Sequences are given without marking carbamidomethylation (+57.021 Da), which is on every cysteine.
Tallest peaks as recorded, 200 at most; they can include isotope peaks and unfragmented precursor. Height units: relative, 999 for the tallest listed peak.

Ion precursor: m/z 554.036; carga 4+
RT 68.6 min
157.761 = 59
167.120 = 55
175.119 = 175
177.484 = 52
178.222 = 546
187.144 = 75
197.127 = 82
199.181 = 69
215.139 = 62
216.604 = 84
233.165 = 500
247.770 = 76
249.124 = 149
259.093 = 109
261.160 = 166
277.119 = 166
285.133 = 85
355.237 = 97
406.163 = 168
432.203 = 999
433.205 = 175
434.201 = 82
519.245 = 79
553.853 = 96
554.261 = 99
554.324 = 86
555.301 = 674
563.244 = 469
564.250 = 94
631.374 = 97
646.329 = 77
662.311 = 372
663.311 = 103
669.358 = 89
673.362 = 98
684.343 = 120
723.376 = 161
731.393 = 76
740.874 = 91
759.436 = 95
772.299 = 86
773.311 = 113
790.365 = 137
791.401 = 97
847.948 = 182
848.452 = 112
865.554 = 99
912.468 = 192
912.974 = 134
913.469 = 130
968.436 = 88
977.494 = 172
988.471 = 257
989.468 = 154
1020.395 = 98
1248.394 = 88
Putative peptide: IFEELTLHK(+114.04)PTQVMPCR - 0.99
Calculated mass: 2212.1133 Da
Intensity explained: 62%
Protein's organism: Homo sapiens
Assignments: 175.119 y1, 432.203 y3, 216.604 y3²⁺, 563.244 y4, 662.311 y5, 790.365 y6, 988.471 y8, 684.343 y10²⁺, 740.874 y11²⁺, 791.401 y12²⁺, 847.948 y13²⁺, 912.468 y14²⁺, 261.160 b2, 519.245 b4, 233.165 a2, 187.144 int LT-CO, 197.127 int LT-H2O, 215.139 int LT, 249.124 int FE-CO, 259.093 int EE, 277.119 int FE, 406.163 int FEE, 433.205 y3 13C, 564.250 y4 13C, 663.311 y5 13C, 848.452 y13²⁺ 13C, 912.974 y14²⁺ 13C, 913.469 y14²⁺ 13C2, 989.468 y8 13C

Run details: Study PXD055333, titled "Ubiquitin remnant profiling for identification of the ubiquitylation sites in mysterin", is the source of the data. The sample under study is from Homo sapiens. Recorded for this sample: strain: HEK293T; material: cells; genotype: mysterin RING finger mutant (H4014N) overexpression; extract: K-ε-GG ubiquitin remnant peptide enrichment. Protease: trypsin. Fragmentation was carried out by HCD, with Orbitrap Fusion Lumos as the instrument.